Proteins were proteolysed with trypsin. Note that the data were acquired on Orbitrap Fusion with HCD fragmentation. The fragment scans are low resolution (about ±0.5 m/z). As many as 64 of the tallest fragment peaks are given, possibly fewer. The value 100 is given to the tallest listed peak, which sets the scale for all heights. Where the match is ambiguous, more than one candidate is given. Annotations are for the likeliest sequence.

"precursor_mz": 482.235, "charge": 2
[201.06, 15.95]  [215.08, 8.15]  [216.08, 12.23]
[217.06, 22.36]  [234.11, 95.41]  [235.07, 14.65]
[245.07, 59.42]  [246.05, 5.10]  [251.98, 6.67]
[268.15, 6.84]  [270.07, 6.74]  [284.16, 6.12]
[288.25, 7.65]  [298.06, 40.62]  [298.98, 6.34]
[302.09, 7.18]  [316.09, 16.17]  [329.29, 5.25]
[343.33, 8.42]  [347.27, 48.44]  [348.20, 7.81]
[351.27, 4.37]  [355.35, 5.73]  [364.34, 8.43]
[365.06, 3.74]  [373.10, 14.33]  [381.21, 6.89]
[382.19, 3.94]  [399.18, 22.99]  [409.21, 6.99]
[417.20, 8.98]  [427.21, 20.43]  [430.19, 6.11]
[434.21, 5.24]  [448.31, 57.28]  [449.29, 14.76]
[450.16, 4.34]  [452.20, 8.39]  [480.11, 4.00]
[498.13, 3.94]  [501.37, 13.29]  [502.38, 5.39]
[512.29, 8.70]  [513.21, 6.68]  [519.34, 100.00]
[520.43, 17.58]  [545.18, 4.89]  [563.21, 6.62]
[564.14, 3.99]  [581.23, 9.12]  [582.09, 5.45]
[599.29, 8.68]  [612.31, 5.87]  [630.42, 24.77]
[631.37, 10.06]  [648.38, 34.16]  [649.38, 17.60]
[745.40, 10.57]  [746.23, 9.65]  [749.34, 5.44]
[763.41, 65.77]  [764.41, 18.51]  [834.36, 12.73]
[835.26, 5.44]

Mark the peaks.
- y2+, 234.11
- y3+, 347.27
- y4+, 448.31
- y5+, 519.34
- y6+, 648.38
- y7+, 763.41
- y8+, 834.36
- b2+, 201.06
- b3+, 316.09
- y3-H2O+, 329.29
- y5-H2O+, 501.37
- y7-H2O+, 745.40
- b3-H2O+, 298.06
- b4-H2O+, 427.21
- b5-H2O+, 498.13
- b6-H2O+, 599.29
- a3+, 288.25
- a4+, 417.20
- y4+ 13C, 449.29
- y5+ 13C, 520.43
- y6+ 13C, 649.38
- y7+ 13C, 764.41
- y8+ 13C, 835.26

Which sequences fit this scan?
EADEATLSK (0.99)

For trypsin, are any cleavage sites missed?
No site was missed.

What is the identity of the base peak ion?
For m/z 519.34, the assignment is y5+: the last 5 residues (ATLSK), charge 1+.

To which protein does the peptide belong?
Protein CROWDED NUCLEI 1 (CRWN1, F4HRT5), residues 219 to 227; it is shared, with other genes numbering 2.